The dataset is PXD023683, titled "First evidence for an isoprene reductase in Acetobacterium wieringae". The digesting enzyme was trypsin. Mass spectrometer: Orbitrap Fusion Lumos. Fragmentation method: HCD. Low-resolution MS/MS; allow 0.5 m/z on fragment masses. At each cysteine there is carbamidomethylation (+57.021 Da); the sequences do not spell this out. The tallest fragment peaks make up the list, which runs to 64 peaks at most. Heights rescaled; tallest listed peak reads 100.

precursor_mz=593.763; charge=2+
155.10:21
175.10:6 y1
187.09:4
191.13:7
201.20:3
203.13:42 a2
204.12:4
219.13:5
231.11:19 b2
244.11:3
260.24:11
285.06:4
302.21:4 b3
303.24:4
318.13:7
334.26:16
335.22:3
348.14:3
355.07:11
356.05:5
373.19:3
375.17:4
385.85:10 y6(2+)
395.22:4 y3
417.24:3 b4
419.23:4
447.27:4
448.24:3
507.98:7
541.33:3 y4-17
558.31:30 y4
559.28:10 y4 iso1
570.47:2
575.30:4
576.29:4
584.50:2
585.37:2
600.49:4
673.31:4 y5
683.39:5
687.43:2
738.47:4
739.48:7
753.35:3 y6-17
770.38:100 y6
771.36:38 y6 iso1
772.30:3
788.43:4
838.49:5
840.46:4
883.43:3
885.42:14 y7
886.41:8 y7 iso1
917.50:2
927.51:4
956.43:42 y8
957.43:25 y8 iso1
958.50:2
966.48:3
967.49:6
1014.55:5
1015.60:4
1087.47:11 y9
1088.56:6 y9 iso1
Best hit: VMADPDYGYR
Estimated confidence: 0.99
Alternative assignments: none close
Mods: none
Explained intensity: 64%
Backbone bonds with an ion: 8 of 9
Measured neutral mass: 1185.511 Da
Order not fixed by the main ion series: G8-Y9